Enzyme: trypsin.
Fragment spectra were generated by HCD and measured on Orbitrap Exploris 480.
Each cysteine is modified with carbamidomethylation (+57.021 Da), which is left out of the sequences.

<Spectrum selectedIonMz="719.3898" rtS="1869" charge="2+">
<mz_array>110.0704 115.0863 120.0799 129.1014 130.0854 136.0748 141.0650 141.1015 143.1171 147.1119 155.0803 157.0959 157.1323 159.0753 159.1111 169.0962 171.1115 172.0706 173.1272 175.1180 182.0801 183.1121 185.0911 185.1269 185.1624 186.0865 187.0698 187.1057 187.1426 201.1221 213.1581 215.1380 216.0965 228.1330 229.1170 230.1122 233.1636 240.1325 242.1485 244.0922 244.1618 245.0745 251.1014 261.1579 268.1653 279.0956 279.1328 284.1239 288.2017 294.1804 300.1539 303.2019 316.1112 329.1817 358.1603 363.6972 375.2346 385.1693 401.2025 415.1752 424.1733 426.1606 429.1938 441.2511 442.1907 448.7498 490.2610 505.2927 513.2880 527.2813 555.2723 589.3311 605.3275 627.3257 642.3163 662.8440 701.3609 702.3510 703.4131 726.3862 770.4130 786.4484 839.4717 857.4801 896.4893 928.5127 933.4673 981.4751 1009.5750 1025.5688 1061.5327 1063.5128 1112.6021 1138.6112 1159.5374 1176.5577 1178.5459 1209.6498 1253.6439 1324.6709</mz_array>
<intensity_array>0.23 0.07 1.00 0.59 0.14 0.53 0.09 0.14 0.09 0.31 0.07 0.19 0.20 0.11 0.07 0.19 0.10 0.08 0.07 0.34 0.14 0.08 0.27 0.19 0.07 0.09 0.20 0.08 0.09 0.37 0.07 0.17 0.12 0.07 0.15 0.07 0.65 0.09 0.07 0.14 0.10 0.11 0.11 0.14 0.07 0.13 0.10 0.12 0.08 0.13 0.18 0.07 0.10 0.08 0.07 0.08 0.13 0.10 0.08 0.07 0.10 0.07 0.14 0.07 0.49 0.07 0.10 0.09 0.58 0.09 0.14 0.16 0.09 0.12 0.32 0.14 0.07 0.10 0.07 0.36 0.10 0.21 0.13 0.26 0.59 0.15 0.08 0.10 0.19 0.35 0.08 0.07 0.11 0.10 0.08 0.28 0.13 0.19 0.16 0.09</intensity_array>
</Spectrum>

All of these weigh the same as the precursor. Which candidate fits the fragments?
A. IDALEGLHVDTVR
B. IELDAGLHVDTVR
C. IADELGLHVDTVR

Option C. Totals of matched b and y ions: 16 for A, 11 for B and 19 for C.

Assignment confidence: almost certain
Identified fragments: 110.0704 -> imm. H; 157.1323 -> a2; 175.1180 -> y1; 185.1269 -> b2; 300.1539 -> b3; 316.1112 -> internal-ADE; 358.1603 -> internal-DEL; 363.6972 -> y6++; 375.2346 -> y3; 401.2025 -> a4; 429.1938 -> b4; 448.7498 -> y8++; 490.2610 -> y4; 505.2927 -> y9++; 589.3311 -> y5; 627.3257 -> y11++; 662.8440 -> y12++; 726.3862 -> y6; 839.4717 -> y7; 896.4893 -> y8; 1009.5750 -> y9; 1138.6112 -> y10; 1253.6439 -> y11; 1324.6709 -> y12